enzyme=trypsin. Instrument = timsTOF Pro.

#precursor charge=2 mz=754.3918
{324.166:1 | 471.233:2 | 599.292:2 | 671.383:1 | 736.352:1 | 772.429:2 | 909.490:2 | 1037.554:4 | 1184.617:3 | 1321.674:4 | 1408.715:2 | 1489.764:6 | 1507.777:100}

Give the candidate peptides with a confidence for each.
VSHFQHTQASPLR, probability 0.99

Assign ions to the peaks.
parent (1507.777); y11 (1321.674); y9 (1037.554); y10 (1184.617); y12 (1408.715); y8 (909.490); y7 (772.429); b5 (599.292); b4 (471.233); b6 (736.352); y6 (671.383); b3 (324.166)

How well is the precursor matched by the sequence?
Expected m/z 754.3919; deviation -0.1 ppm.

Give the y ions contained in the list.
y6, y7, y8, y9, y10, y11 and y12.

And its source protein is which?
Ig-like domain-containing protein (A0A8K9X8V3, Oncorhynchus mykiss), residues 90 to 102 (other genes whose proteins hold it: 25).

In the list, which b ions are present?
b3, b4, b5 and b6.